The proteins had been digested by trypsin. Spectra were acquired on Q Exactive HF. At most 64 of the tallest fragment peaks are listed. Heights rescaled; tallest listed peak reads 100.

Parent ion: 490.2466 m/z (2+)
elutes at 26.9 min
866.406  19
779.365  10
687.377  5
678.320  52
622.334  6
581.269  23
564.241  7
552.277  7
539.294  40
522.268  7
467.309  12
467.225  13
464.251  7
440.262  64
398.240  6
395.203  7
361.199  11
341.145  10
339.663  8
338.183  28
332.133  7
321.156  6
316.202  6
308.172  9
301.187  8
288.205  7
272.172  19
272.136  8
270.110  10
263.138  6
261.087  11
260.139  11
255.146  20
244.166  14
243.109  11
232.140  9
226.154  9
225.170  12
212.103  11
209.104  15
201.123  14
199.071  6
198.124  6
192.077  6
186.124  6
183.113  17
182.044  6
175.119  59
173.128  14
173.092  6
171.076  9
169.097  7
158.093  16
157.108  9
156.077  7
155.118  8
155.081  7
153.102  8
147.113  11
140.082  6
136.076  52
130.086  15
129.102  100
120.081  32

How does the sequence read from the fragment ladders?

Precursor m/z = 490.2466, charge = 2+, neutral mass = 978.479 Da.

In the y series, reading runs from the C-terminus and begins at water plus a proton (19.018):
y1 175.119: +156.101 = R
y2 338.183: +163.064 = Y
y3 467.225: +129.042 = E
y4 581.269: +114.044 = N
y5 678.320: +97.051 = P
y6 779.365: +101.045 = T
y7 866.406: +87.041 = S
From the final y ion to the full peptide (MH+): 113.08 = L/I

The matched peptide reads LSTPNEYR and has a calculated mass of 978.477 Da. These steps cannot tell L from I.

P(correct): 99%
Ions assigned:
175.119 y1 +R
338.183 y2 +Y
467.225 y3 +E
581.269 y4 +N
678.320 y5 +P
339.663 y5++
779.365 y6 +T
866.406 y7 +S
201.123 b2 +LS
157.108 y1-H2O
158.093 y1-NH3
321.156 y2-NH3
564.241 y4-NH3
183.113 b2-H2O
173.128 a2
341.145 int. PNE
136.076 immonium Y